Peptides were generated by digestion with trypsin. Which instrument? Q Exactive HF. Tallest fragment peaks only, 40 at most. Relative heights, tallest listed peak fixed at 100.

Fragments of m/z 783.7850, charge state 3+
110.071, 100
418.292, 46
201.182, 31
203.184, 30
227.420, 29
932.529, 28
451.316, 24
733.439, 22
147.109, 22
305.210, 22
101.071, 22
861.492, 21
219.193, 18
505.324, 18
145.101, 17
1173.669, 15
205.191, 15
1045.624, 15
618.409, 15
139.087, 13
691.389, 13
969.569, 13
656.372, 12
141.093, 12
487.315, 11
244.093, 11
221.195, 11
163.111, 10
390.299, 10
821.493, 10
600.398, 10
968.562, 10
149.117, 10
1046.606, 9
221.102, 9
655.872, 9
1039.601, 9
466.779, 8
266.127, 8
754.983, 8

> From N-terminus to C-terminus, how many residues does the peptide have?
It has 15 residues.

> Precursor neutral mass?
2348.333 Da, calculated as (m/z − 1.00728) × 3.

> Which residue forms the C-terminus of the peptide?
Lysine, K.

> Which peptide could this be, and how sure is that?
[iTRAQ8plex]-ISIN[Deamidated]QALQHAFIQEK[iTRAQ8plex]
Confidence: 0.98
Alternatives: none close

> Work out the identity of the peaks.
immonium Q 101.07, immonium H 110.07, internal-N[Deamidated]Q 244.09, intact tag 305.21, a1 390.30, b1 418.29, y1 451.32, b2-H2O 487.32, b2 505.32, b3-H2O 600.40, b3 618.41, b9++ 655.87, b9++ isotope 656.37, b10++ 691.39, b4 733.44, y4 821.49, b5 861.49, b6 932.53, y5 968.56, y6 1039.60, b7 1045.62, b8 1173.67

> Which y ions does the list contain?
y1, y4, y5 and y6.

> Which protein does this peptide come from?
Serine/threonine-protein kinase PRP4 homolog (A0A8C2Y420), residues 1101 to 1115; it is shared, with other genes numbering 1.

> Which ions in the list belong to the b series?
b1, b2, b3, b4, b5, b6, b7, b8, b9 and b10.